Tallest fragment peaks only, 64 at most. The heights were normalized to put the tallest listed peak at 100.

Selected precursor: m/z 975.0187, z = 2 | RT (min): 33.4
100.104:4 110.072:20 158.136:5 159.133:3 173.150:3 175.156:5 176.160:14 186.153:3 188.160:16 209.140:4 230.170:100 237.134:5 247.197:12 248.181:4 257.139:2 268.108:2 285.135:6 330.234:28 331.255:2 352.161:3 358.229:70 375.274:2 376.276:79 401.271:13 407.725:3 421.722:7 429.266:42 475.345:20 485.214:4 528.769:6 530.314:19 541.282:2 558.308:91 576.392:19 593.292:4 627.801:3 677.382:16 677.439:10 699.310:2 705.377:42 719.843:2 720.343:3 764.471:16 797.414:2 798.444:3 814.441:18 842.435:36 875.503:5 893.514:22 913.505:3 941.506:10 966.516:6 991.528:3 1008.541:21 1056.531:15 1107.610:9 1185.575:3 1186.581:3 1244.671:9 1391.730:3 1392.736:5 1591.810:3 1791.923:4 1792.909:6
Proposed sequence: [TMT6plex]-QAEFHVDESTTVK[TMT6plex] (very high, 99%)
Formula: C80[13C]8H139N19[15N]2O28; Monoisotopic mass: 1948.0308 Da; Precursor mass error: -4.1 ppm; Matched intensity: 88%; Cleavages seen: 12 of 12; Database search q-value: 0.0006; Protein match: Alpha-1-antitrypsin 1-5 (Serpina1e, Q00898); Precursor neutral mass: 1948.023 Da; Order not shown by the fragments: none
Assignments: 110.072 [Imm-H], 209.140 [HV-CO internal], 230.170 [cleaved tag], 237.134 [HV internal], 257.139 [FH-CO internal], 285.135 [FH internal], 330.234 [a1+], 352.161 [HVD internal], 358.229 [b1+], 376.276 [y1+], 401.271 [a2+], 429.266 [b2+], 475.345 [y2+], 485.214 [AEFH internal], 528.769 [b7++], 530.314 [a3+], 541.282 [b3-NH3+], 558.308 [b3+], 576.392 [y3+], 593.292 [b8++], 627.801 [b9-H2O++], 677.382 [a4+], 677.439 [y4+], 705.377 [b4+], 764.471 [y5+], 814.441 [a5+], 842.435 [b5+], 875.503 [y6-H2O+], 893.514 [y6+], 913.505 [a6+], 941.506 [b6+], 966.516 [precursor-NH3++], 1008.541 [y7+], 1056.531 [b7+], 1107.610 [y8+], 1185.575 [b8+], 1186.581 [b8+ 13C], 1244.671 [y9+], 1391.730 [y10+], 1392.736 [y10+ 13C], 1591.810 [y12+]

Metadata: Sample species: Mus musculus. Enzyme: trypsin. The spectra come from Q Exactive, and fragmentation was by HCD.